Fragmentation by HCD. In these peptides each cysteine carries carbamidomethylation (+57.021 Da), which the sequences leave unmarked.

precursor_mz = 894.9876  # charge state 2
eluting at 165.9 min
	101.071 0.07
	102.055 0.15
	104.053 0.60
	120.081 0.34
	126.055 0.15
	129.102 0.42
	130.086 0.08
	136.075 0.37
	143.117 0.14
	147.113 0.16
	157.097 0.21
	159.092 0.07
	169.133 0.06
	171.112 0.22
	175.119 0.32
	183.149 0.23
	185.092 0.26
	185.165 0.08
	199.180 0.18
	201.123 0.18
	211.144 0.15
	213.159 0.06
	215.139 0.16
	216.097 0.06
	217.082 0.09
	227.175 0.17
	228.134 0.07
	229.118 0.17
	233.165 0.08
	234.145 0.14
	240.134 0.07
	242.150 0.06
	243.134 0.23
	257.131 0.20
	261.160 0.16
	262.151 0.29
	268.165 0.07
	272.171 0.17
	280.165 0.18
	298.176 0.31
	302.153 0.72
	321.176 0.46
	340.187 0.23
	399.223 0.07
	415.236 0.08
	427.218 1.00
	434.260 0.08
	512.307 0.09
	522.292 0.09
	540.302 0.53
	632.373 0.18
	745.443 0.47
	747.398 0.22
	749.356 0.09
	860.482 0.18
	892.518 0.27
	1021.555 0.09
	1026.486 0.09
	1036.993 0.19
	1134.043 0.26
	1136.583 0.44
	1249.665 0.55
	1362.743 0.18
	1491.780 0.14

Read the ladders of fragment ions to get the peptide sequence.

Precursor m/z = 894.9876, charge = 2+, neutral mass = 1787.961 Da.

The y series goes from the C-terminus, and its starting value is water plus a proton (19.018):
y1 147.113: +128.095 = K
y2 234.145: +87.032 = S
y3 321.176: +87.031 = S
y4 434.260: +113.084 = L/I
y(n) 745.443: +311.183 = a gap, not read here
y(n) 892.518: +147.075 = F
y(n) 1021.555: +129.037 = E
y(n) 1136.583: +115.028 = D
y(n) 1249.665: +113.082 = L/I
y(n) 1362.743: +113.078 = L/I
y(n) 1491.780: +129.037 = E
Between the last y ion and the whole peptide (MH+): 297.19 = a gap, not read here

Beginning at a proton (1.007), read the b ions from the N-terminus:
b2 185.092: +184.085 = a gap that may be P + S (this step gives no order)
b3 298.176: +113.084 = L/I
b4 427.218: +129.042 = E
b5 540.302: +113.084 = L/I

Result: [gap 184.085]LELLDEF[gap 311.183]LSSK, incomplete where a mass is shown. Read L as L or I.

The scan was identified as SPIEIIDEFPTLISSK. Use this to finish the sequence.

184.085 Da is SP, whose residues add up to 184.085.
311.183 Da is PTL, whose residues add up to 311.185.
Its calculated mass is 1787.956 Da, and the precursor gives 1787.961.

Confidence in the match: almost certain
Annotation: 147.113 = y1, 234.145 = y2, 321.176 = y3, 434.260 = y4, 745.443 = y7, 892.518 = y8, 1021.555 = y9, 1136.583 = y10, 1249.665 = y11, 1362.743 = y12, 1491.780 = y13, 185.092 = b2, 298.176 = b3, 427.218 = b4, 540.302 = b5, 129.102 = y1-H2O, 130.086 = y1-NH3, 280.165 = b3-H2O, 522.292 = b5-H2O, 157.097 = a2, 399.223 = a4, 512.307 = a5, 183.149 = int PI-CO, 199.180 = int II-CO, 201.123 = int IS, 211.144 = int PI, 215.139 = int TL, 227.175 = int II, 229.118 = int ID, 243.134 = int IE, 340.187 = int PIE, 102.055 = immonium E, 120.081 = immonium F